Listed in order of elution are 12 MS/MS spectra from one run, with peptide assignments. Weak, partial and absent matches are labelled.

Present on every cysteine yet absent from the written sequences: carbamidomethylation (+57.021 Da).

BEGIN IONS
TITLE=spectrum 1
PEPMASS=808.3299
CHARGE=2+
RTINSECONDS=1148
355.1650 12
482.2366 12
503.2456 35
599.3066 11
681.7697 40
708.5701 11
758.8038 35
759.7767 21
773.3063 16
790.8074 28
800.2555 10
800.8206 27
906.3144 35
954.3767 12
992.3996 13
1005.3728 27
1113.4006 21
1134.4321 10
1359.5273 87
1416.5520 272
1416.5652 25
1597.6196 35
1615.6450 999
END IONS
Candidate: AQGPAGEVY(+79.97)CPSGDK
Estimated probability: 90%
Modified residues: phosphorylation on Y9 | Elemental formula: C64H99N18O27PS | Mass error: +4.1 ppm | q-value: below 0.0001 | Observed mass: 1614.645 Da
Peak assignments: 482.2366: b6; 503.2456: y5; 906.3144: y7; 1005.3728: y8; 1113.4006: b10; 1359.5273: y12; 1416.5520: y13; 1615.6450: p

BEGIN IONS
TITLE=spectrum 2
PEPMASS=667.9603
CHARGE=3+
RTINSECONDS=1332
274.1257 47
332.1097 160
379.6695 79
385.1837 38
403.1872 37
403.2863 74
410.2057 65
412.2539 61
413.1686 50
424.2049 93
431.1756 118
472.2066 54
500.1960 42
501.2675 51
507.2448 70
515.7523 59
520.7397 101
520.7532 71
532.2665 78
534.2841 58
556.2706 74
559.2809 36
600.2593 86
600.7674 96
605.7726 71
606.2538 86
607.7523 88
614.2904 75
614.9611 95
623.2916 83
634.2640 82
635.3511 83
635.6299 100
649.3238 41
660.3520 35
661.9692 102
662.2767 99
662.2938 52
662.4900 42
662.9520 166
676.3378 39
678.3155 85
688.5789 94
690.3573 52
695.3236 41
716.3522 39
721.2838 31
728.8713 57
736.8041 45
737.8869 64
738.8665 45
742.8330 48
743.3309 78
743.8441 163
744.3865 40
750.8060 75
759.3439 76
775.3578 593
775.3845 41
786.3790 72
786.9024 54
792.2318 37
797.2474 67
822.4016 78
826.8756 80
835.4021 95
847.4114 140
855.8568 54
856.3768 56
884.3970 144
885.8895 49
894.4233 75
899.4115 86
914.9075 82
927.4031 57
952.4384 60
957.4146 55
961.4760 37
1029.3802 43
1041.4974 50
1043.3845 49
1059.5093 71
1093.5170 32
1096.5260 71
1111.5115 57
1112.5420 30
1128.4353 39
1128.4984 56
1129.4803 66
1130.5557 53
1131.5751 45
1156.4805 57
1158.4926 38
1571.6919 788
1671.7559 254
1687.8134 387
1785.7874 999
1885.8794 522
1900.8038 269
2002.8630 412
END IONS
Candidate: TDDVSEKT(+79.97)SLADQEEVR
Estimated probability: 50%
Other candidates: TDDVSEKTS(+79.97)LADQEEVR (45%)
These differ only in where the modification sits.
Observed mass: 2000.859 Da
Peak assignments, assuming the first: 332.1097: b3; 379.6695: b7-NH3(2+); 413.1686: b4-H2O; 431.1756: b4; 500.1960: b5-H2O; 532.2665: y4; 661.9692: p-H2O(3+); 662.2767: p-NH3(3+); 678.3155: y11(2+); 742.8330: y12(2+); 743.3309: y12(2+) M+1; 775.3578: b7; 786.9024: y14-H3PO4(2+); 826.8756: y14-H2O(2+); 855.8568: b15-H2O(2+); 884.3970: y15-H2O(2+); 1043.3845: b9; 1156.4805: b10; 1571.6919: y13; 1687.8134: y15-H3PO4; 1785.7874: y15; 1900.8038: y16

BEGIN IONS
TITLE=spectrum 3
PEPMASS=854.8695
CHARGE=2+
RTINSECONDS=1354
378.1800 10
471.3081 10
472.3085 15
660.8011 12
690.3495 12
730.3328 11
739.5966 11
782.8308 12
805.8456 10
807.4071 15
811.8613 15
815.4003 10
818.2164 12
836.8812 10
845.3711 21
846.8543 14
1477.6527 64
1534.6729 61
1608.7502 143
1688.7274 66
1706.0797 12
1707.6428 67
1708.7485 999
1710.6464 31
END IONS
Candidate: SSGPY(+79.97)GGGGQYFAKPR
Estimated probability: 45%
Other candidates: SSGPYGGGGQY(+79.97)FAKPR (15%); something unlisted (40%)
These differ only in where the modification sits.
Observed mass: 1707.724 Da
Peak assignments, assuming the first: 471.3081: y4; 1477.6527: y13; 1534.6729: y14; 1708.7485: p

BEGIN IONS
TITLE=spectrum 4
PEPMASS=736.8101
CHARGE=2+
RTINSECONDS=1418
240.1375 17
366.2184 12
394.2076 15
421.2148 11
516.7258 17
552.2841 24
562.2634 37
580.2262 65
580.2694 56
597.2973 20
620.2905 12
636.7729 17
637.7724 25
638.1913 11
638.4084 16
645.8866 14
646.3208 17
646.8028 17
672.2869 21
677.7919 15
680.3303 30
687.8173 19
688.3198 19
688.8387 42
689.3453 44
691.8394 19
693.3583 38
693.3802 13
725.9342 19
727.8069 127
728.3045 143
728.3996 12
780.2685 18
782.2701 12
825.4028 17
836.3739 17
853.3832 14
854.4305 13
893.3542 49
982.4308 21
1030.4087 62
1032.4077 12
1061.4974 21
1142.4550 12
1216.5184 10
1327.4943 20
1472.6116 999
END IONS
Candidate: EALEHLCTY(+79.97)EK
Estimated probability: 95%
Modified residues: phosphorylation on Y9 | Elemental formula: C60H94N15O24PS | Mass error: +0.1 ppm | Observed mass: 1471.606 Da
Peak assignments: 562.2634: b5-H2O; 580.2262: y8(2+); 580.2694: b5; 636.7729: y9(2+); 672.2869: y10(2+); 687.8173: p-H3PO4(2+); 688.3198: p-H3PO4(2+) M+1; 693.3583: b6; 727.8069: p-H2O(2+); 728.3045: p-NH3(2+); 780.2685: y5; 853.3832: b7; 893.3542: y6; 1030.4087: y7; 1472.6116: p

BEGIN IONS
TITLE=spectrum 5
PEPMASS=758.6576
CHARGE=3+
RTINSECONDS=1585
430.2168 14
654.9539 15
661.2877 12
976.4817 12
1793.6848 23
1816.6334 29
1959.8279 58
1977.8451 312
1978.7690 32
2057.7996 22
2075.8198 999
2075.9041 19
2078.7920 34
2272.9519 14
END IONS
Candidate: VVPGQFDDADSS(+79.97)DSENRDLK
Estimated probability: 30%
Other candidates: VVPGQFDDADS(+79.97)SDSENRDLK (25%); VVPGQFDDADSSDS(+79.97)ENRDLK (5%); something unlisted (40%)
These differ only in where the modification sits.
Observed mass: 2272.951 Da
Peak assignments, assuming the first: 976.4817: y8; 1793.6848: y15; 1977.8451: y18-H3PO4; 1978.7690: y17; 2057.7996: y18-H2O; 2075.8198: y18

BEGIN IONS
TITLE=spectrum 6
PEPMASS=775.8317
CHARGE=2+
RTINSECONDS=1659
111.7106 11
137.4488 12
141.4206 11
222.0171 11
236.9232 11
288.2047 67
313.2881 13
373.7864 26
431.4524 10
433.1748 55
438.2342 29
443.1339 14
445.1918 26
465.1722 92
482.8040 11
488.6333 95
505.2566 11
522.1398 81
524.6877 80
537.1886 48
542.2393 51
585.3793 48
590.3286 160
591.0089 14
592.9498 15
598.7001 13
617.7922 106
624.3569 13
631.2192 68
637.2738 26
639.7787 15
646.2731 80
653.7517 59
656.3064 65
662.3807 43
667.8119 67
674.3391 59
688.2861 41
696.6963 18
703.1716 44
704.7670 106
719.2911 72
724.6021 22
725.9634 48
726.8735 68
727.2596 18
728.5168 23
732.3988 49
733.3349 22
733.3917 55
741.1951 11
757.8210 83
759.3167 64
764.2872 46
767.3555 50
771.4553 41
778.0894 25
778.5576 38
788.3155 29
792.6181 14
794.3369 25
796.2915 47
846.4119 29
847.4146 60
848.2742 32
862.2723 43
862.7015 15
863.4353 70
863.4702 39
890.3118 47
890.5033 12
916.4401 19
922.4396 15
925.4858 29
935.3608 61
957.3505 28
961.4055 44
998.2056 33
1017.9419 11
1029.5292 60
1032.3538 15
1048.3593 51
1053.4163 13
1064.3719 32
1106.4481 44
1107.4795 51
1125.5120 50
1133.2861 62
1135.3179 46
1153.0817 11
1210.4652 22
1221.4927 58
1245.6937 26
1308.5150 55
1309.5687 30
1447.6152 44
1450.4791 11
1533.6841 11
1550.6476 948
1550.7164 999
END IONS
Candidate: LESDY(+79.97)MAASSQLR
Estimated probability: 90%
Modified residues: phosphorylation on Y5 | Elemental formula: C61H100N17O26PS | Mass error: +0.3 ppm | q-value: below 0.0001 | Observed mass: 1549.649 Da
Peak assignments: 288.2047: y2; 445.1918: b4; 590.3286: y5; 719.2911: y12(2+); 732.3988: y7; 846.4119: y8-NH3; 863.4353: y8; 890.3118: b7; 1048.3593: b9; 1106.4481: y9; 1221.4927: y10; 1308.5150: y11; 1550.6476: p

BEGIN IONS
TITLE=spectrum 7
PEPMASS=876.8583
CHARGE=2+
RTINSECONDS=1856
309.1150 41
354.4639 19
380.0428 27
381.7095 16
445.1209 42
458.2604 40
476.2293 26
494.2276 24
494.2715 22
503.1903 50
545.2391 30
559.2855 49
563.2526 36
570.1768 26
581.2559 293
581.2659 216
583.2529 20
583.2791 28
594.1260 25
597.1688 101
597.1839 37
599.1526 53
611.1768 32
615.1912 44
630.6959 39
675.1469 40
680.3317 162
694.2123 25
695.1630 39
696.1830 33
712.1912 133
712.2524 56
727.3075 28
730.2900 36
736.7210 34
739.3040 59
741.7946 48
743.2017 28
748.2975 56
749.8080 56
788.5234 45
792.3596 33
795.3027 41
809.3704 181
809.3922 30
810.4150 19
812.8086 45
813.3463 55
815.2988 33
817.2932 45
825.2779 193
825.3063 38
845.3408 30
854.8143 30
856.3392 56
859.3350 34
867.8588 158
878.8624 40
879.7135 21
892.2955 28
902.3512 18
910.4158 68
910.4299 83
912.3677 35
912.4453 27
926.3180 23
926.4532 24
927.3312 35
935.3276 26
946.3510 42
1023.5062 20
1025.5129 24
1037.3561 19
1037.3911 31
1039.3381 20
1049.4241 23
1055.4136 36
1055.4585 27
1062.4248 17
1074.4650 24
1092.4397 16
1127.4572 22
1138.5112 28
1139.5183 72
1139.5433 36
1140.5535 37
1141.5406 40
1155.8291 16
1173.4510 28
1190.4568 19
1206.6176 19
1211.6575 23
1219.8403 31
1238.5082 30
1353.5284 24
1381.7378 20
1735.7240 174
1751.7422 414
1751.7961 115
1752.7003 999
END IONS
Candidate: EQNY(+79.97)DLTEVSESMK
Estimated probability: 99%
Modified residues: phosphorylation on Y4 | Elemental formula: C69H110N17O32PS | Mass error: +3.4 ppm | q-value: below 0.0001 | Observed mass: 1751.702 Da
Peak assignments: 494.2276: y4; 563.2526: y5-H2O; 581.2559: y5; 597.1688: b4-H2O; 615.1912: b4; 680.3317: y6; 712.1912: b5-H2O; 739.3040: y12-H2O(2+); 748.2975: y12(2+); 792.3596: y7-NH3; 809.3704: y7; 825.2779: b6-H2O; 867.8588: p-H2O(2+); 910.4158: y8; 926.3180: b7-H2O; 927.3312: b7-NH3; 1023.5062: y9; 1138.5112: y10; 1752.7003: p

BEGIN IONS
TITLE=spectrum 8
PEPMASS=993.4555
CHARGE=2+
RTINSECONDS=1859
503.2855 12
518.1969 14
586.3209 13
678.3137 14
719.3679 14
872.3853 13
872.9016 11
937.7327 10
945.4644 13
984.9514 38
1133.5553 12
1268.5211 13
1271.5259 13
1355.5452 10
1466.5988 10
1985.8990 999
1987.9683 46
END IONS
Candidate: IEFLQSHENQEIY(+79.97)QK
Estimated probability: 90%
Modified residues: phosphorylation on Y13 | Elemental formula: C85H129N22O31P | Mass error: +1.6 ppm | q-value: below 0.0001 | Observed mass: 1984.896 Da
Peak assignments: 503.2855: b4; 518.1969: y3; 678.3137: b11(2+); 872.3853: y13(2+); 984.9514: p-NH3(2+); 1268.5211: y9; 1355.5452: y10; 1466.5988: y11-NH3; 1985.8990: p

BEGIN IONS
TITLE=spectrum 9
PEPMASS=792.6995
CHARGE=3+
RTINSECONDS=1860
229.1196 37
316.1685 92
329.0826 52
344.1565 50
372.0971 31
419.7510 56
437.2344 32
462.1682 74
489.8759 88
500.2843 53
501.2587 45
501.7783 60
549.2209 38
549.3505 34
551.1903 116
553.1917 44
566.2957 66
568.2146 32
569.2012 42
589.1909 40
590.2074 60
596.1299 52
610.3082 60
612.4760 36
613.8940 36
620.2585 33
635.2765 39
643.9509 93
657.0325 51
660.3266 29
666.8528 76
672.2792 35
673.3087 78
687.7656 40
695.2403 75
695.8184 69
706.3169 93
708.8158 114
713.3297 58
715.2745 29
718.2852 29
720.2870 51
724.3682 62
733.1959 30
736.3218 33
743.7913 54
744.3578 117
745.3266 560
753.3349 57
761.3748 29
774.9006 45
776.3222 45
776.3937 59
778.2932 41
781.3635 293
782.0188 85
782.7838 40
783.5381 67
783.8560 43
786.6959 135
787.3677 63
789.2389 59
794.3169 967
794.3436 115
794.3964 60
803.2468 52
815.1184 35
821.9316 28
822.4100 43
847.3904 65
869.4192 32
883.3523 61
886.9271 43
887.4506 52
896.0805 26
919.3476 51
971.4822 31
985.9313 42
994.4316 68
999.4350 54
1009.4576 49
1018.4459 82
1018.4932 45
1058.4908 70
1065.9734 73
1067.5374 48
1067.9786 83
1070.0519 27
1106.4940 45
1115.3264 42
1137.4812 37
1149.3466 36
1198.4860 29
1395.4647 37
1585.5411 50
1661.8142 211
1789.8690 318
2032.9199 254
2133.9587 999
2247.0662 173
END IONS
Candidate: ELTY(+79.97)QNTDLSEIKEEEQVK
Estimated probability: 70%
Other candidates: ELT(+79.97)YQNTDLSEIKEEEQVK (25%); ELTYQNTDLS(+79.97)EIKEEEQVK (5%)
These differ only in where the modification sits.
Observed mass: 2375.077 Da
Peak assignments, assuming the first: 344.1565: int QNT; 501.7783: y8(2+); 566.2957: y9(2+); 569.2012: b4-H2O; 715.2745: b5; 761.3748: y6; 786.6959: p-H2O(3+); 822.4100: y14-H2O(2+); 886.9271: y15-NH3(2+); 1058.4908: y17-H2O(2+); 1065.9734: b17(2+); 1106.4940: b18-H2O(2+); 1661.8142: y14; 1789.8690: y15; 2032.9199: y16; 2133.9587: y17; 2247.0662: y18

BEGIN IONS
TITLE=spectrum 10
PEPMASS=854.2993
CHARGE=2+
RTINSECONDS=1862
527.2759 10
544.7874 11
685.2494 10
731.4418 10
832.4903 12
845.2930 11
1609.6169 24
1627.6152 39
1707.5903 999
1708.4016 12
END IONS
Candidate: (+42.01)-MWSEGRY(+79.97)EY(+79.97)ER
Estimated probability: 25%
Other candidates: (+42.01)-MWS(+79.97)EGRY(+79.97)EYER (20%); (+42.01)-MWS(+79.97)EGRYEY(+79.97)ER (15%); something unlisted (40%)
These differ only in where the modification sits.
Observed mass: 1706.584 Da
Peak assignments, assuming the first: 845.2930: p-H2O(2+); 1707.5903: p

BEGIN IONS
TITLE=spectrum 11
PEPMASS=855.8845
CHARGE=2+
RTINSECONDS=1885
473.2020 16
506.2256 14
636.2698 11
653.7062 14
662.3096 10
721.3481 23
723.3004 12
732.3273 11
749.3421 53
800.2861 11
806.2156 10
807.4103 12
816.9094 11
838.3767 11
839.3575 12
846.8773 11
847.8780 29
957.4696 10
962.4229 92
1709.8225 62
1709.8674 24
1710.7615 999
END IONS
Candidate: DKNDYLPLY(+79.97)SSSTK
Estimated probability: 20%
Other candidates: DKNDYLPLYS(+79.97)SSTK (10%); DKNDYLPLYSS(+79.97)STK (10%); DKNDYLPLYSSS(+79.97)TK (10%); something unlisted (50%)
These differ only in where the modification sits.
Observed mass: 1709.754 Da
Peak assignments, assuming the first: 473.2020: b4; 636.2698: b5; 721.3481: a6; 723.3004: b12-H2O(2+); 732.3273: b6-NH3; 749.3421: b6; 846.8773: p-H2O(2+); 962.4229: y8; 1710.7615: p

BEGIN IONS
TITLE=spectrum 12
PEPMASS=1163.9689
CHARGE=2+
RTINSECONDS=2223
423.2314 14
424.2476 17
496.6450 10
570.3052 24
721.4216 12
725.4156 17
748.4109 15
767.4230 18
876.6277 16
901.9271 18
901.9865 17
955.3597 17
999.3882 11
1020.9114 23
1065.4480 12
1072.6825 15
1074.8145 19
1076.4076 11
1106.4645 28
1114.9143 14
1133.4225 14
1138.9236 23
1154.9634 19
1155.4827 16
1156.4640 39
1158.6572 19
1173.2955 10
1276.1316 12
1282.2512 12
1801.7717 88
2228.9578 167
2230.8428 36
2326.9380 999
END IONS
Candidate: GTEAS(+79.97)PPQNNSGSSS(+79.97)PVFTFR
Estimated probability: 50%
Other candidates: GT(+79.97)EASPPQNNSGSSS(+79.97)PVFTFR (15%); GTEAS(+79.97)PPQNNSGSS(+79.97)SPVFTFR (10%); GTEAS(+79.97)PPQNNSGS(+79.97)SSPVFTFR (10%); something unlisted (15%)
These differ only in where the modification sits.
Observed mass: 2325.923 Da
Peak assignments, assuming the first: 423.2314: y3; 570.3052: y4; 748.4109: y6-H2O; 1065.4480: b11-H3PO4; 1076.4076: b10; 1154.9634: p-H2O(2+); 1801.7717: y16; 2326.9380: p

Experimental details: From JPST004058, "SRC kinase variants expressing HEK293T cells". Material from Homo sapiens was analysed. Experimental condition: strain: HEK293T; material: cell lysate; extract: TiO2 phosphopeptide enrichment. The protease used was trypsin.